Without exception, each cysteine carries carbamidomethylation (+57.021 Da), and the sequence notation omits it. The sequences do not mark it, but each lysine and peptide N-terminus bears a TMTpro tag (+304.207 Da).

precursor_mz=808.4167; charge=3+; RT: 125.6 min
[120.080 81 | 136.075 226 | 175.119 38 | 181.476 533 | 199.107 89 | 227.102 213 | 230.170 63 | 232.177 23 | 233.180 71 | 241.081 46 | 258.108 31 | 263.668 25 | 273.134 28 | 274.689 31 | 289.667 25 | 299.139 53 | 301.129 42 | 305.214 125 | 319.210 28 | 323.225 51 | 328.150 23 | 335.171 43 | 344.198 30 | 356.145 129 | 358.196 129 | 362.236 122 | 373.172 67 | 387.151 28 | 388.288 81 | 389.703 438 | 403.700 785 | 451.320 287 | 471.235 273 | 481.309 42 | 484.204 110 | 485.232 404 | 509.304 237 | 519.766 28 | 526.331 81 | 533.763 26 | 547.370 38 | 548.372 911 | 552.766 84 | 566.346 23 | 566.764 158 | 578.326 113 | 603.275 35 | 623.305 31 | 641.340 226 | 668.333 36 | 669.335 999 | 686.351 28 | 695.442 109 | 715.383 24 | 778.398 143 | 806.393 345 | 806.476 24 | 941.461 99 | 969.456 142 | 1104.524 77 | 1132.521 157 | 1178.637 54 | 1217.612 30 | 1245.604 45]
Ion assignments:
y1+: 451.320
y2+: 548.372
y2++: 274.689
y3+: 695.442
y7+: 1178.637
b1+: 362.236
b2+: 509.304
b3+: 669.335
b4+: 806.393
b4++: 403.700
b5+: 969.456
b5++: 485.232
b6+: 1132.521
b6++: 566.764
b7+: 1245.604
b7++: 623.305
y4-NH3+: 806.476
a2+: 481.309
a3+: 641.340
a4+: 778.398
a5+: 941.461
a6+: 1104.524
a7+: 1217.612
int(PE-CO): 199.107
int(PE): 227.102
int(EQ): 258.108
int(HY-CO): 273.134
int(HY): 301.129
int(PEE): 356.145
int(EEQ): 387.151
int(PEEQ): 484.204
imm. F: 120.080
imm. Y: 136.075
whole tag: 305.214
Putative peptide: GFCHYYLPEEQFPK
Assignment confidence: confident, 99%
Modifications: only the fixed ones | Elemental formula: C102[13C]14H165N21[15N]4O29S | Theoretical neutral mass: 2422.2277 Da | Error: +0.2 ppm | Cleavages seen: 10 of 13 | Observed mass: 2422.228 Da | Stretches of unproven order: P8-Q11

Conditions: Organisms in this study: Homo sapiens and Mus musculus. Recorded for this sample: run type: fraction series; material: hippocampus; tmt channels: wild type and Crbn knockout mice (4 each); fraction: 10. Digestion protease: trypsin. Note that the data were acquired on Orbitrap Eclipse with HCD fragmentation.